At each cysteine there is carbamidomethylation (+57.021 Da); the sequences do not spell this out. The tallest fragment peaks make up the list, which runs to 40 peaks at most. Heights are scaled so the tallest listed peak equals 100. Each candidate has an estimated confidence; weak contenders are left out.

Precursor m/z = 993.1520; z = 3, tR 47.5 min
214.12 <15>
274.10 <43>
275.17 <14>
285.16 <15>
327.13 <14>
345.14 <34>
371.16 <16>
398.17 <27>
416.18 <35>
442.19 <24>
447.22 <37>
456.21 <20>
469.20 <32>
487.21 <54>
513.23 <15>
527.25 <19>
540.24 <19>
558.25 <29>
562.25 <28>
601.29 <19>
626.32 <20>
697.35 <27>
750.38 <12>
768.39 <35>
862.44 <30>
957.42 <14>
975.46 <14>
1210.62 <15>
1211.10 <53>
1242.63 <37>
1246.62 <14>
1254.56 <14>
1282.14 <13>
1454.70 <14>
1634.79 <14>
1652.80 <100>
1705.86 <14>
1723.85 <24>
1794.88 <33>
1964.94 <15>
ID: SDAAAAAPATADAVAAPTPDAPVKDVAN(deam)GDQK (prob. 90%)
Modified residues: deamidation on N28 | Precursor mass error: +1.0 ppm | Intensity explained: 64% | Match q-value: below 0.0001 | Source protein: Uncharacterized protein (SMACR_08133, A0A8S8ZDZ7) | Location: 43-74 | Measured neutral mass: 2976.434 Da | Stretches of unproven order: S1-A3, P8-V14, P17-T18, P19-D20, A21-A27, G29-D30, Q31-K32
Peak identities:
214.12,int(AAA)
274.10,b3+
275.17,y2+
285.16,int(AAAA)
327.13,b4-H2O+
345.14,b4+
398.17,b5-H2O+
416.18,b5+
447.22,y4+
456.21,int(PATAD)
469.20,b6-H2O+
487.21,b6+
527.25,int(PATADA)
540.24,b7-H2O+
558.25,b7+
562.25,y5+
1242.63,y12+
1454.70,y14+
1634.79,y16-H2O+
1652.80,y16+
1723.85,y17+
1794.88,y18+

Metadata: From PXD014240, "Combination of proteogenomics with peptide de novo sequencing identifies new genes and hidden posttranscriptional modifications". Source species: Sordaria macrospora. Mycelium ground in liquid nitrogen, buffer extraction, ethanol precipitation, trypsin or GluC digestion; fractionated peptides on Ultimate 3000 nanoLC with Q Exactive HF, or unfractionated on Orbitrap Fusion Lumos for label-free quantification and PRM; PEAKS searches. The sample was digested using trypsin.